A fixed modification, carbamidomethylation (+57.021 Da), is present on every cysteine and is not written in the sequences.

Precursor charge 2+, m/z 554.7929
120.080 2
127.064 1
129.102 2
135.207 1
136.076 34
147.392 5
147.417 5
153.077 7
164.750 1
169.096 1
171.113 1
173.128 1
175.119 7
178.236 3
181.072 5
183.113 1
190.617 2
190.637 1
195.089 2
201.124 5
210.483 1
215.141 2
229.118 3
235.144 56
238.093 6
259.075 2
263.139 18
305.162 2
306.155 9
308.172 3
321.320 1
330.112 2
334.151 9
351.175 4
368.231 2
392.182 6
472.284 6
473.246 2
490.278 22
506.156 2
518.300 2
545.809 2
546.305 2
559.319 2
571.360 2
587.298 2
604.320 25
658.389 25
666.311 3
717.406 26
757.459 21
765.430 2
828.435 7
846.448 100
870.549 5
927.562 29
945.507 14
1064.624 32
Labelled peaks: imm(F) (120.080), imm(Y) (136.076), PA internal (169.096), y1 (175.119), VE-CO internal (201.124), VE internal (229.118), a2 (235.144), b2 (263.139), y2-NH3 (305.162), b3 (392.182), y4-NH3 (473.246), y4 (490.278), y5-NH3 (587.298), y5 (604.320), y6 (717.406), y7-H2O (828.435), y7 (846.448), y8 (945.507)
Plausible peptides:
1. YVELNPAFR | high
Calculated mass: 1107.5713 Da; Mass error: -0.0 ppm; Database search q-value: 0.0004; Precursor neutral mass: 1107.571 Da; Order not shown by the fragments: P6-F8

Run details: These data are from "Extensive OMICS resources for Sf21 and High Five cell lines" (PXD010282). The study's record names Spodoptera frugiperda and Trichoplusia ni. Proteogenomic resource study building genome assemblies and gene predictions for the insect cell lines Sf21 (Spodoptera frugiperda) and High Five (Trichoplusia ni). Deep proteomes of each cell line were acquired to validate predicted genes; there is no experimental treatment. The sample: strain: High Five; material: cells; extract: tryptic peptides, high pH reversed-phase prefractionated; method: MaxQuant Andromeda peak list, HCD FTMS. Proteolysis: trypsin. Where isotope peaks gave a fragment's charge, it was converted to its singly charged m/z.